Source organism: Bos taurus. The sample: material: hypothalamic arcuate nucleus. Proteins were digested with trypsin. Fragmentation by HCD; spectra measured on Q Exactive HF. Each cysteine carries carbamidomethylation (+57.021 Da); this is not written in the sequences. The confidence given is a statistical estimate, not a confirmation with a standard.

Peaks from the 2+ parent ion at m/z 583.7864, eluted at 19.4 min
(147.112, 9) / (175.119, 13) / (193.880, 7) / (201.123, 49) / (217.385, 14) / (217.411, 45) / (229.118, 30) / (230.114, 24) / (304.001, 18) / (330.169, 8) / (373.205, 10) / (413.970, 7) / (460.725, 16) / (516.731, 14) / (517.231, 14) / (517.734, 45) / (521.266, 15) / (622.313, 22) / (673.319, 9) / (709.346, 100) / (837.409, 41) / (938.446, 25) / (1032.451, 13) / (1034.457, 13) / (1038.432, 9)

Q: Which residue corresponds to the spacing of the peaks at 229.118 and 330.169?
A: Subtraction gives 101.051, which matches the residue mass of threonine (T) (101.048).

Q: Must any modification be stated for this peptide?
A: No, nothing to report.

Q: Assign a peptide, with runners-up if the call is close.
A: DLTQSTSSTAR - secure

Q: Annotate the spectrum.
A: y(1)+ at 175.119, a(2)+ at 201.123, b(2)+ at 229.118, int TQ at 230.114, b(3)+ at 330.169, y(9)-H2O++ at 460.725, y(5)+ at 521.266, y(6)+ at 622.313, y(7)+ at 709.346, y(8)+ at 837.409, y(9)+ at 938.446

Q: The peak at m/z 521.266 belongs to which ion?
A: Ion y(5)+ is the peak at m/z 521.266: the last 5 residues (SSTAR), charge 1+.

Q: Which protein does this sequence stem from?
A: Myoferlin (MYOF, F1N3I4), residues 1029 to 1039.

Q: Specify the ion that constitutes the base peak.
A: The m/z 709.346 peak is y(7)+, meaning the last 7 residues (STSSTAR), charge 1+.